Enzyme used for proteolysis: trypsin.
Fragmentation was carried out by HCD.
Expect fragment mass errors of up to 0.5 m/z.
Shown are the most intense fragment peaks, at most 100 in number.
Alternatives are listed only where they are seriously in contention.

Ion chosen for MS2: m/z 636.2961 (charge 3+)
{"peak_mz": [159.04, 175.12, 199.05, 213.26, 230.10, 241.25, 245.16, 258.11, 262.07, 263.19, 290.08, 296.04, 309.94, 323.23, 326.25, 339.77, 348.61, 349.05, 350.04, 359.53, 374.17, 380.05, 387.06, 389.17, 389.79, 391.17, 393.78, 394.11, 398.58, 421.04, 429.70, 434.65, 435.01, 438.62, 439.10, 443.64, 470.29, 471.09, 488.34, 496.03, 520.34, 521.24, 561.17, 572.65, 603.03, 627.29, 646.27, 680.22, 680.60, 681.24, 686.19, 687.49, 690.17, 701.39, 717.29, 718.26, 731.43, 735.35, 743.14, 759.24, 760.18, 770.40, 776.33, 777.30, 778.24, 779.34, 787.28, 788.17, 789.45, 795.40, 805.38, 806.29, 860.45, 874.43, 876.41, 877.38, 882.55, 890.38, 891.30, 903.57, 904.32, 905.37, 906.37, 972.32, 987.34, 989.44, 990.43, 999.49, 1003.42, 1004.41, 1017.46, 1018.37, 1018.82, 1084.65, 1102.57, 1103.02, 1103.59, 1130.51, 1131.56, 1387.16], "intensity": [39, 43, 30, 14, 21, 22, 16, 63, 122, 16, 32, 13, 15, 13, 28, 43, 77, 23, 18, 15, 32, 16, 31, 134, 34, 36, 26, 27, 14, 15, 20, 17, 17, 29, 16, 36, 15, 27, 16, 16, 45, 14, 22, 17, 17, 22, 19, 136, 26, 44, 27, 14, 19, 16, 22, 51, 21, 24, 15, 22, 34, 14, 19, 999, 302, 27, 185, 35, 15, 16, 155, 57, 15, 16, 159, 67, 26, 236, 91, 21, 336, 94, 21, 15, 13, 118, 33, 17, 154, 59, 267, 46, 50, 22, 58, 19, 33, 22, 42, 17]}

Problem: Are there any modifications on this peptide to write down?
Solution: Yes, the peptide has carbamidomethylation on C6 and carbamidomethylation on C12.

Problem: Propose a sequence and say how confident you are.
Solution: QRGESC[+57.0215]SVLLPC[+57.0215]EESR
ID confidence: firm

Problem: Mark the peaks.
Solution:
ion	m/z
y6	777.30
b8	904.32
y6 iso1	778.24
b9	1017.46
y7	890.38
b7-H2O	787.28
a8	876.41
b7	805.38
y8	1003.42
y5	680.22
y6++	389.17
y2	262.07
a9	989.44
b8 iso1	905.37
y7 iso1	891.30
y8 iso1	1004.41
y9	1102.57
b7 iso1	806.29
b6	718.26
b9 iso1	1018.37
y4	520.34
y1	175.12
y3	391.17
b7-H2O iso1	788.17
y3-NH3	374.17
b4	471.09
b10	1130.51
y6-H2O	759.24
y4 iso1	521.24

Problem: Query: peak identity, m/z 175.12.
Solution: That peak, m/z 175.12, is y1: the last residue (R), charge 1+.

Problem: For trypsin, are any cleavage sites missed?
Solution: The enzyme failed to cut after R2, giving a count of 1.

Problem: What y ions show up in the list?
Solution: y1, y2, y3, y4, y5, y6, y7, y8 and y9.